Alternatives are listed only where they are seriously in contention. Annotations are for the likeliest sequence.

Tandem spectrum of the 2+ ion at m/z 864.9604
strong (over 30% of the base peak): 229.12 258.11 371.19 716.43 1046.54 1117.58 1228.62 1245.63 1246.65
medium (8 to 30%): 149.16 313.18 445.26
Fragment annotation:
| m/z | ion |
|---|---|
| 716.43 | y6 |
| 1046.54 | y9 +SQD |
| 1117.58 | y10 +A |
| 1245.63 | y11 +Q |
| 229.12 | b2 +LD |
| 371.19 | b4 +AA |
| 1228.62 | y11-NH3 |
| 258.11 | DAA internal |
| 313.18 | ALQ internal |
Peptide: LDAALQASQDELSVIR, probability 0.90
Molecular formula: C73H125N21O27
Intensity explained: 85%
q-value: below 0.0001
From protein: Phosphoenolpyruvate-protein phosphotransferase (ptsI, A0A0H2ZMY1)
Protein's organism: Streptococcus pneumoniae
Order taken from the database: L1-D2, S8-D10, E11-R16

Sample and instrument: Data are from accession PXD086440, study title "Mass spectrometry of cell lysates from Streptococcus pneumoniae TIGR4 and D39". Organisms in this study: Streptococcus pneumoniae TIGR4 and Streptococcus pneumoniae D39. The digesting enzyme was trypsin. The instrument in this experiment was Q Exactive HF.